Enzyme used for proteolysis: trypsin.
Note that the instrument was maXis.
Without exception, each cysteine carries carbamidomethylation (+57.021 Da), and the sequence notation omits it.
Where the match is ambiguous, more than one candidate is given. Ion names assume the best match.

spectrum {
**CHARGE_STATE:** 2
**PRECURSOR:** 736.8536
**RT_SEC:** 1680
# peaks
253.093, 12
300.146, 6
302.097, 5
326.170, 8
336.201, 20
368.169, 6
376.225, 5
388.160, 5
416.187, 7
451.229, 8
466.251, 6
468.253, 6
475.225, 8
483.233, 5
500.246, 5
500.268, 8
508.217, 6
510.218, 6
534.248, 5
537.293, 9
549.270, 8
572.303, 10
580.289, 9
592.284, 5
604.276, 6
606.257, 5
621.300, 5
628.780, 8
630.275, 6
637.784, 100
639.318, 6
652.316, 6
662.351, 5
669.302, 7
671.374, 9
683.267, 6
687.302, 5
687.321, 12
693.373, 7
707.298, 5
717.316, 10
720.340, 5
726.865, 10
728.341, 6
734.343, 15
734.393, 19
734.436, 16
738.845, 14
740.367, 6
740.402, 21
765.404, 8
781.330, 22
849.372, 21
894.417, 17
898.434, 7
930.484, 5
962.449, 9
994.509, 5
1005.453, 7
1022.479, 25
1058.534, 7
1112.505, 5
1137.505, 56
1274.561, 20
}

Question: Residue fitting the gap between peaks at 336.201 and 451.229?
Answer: With a residue mass of 115.027, aspartate (D) matches the gap of 115.028.

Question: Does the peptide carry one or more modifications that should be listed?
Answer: None to report.

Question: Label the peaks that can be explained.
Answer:
- y5, 621.300
- y6 +C, 781.330
- y7 +L, 894.417
- y8 +Q, 1022.479
- y9 +D, 1137.505
- y10 +H, 1274.561
- y10²⁺, 637.784
- y11²⁺ +V, 687.321
- b3 +VVH, 336.201
- b4 +D, 451.229
- y5-NH3, 604.276
- y8-NH3, 1005.453
- y10-H2O²⁺, 628.780
- precursor-NH3²⁺, 728.341
- int. HD, 253.093

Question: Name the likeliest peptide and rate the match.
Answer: VVHDQLCSMVER 0.99

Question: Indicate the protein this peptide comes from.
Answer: Emb2734 (AXX17_At5g19740, A0A178UQ41), residues 1030 to 1041; number of other genes with the same peptide: 1.

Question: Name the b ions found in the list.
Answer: b3 and b4.

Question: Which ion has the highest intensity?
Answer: The signal at m/z 637.784 corresponds to y10²⁺, namely the last 10 residues (HDQLCSMVER), charge 2+.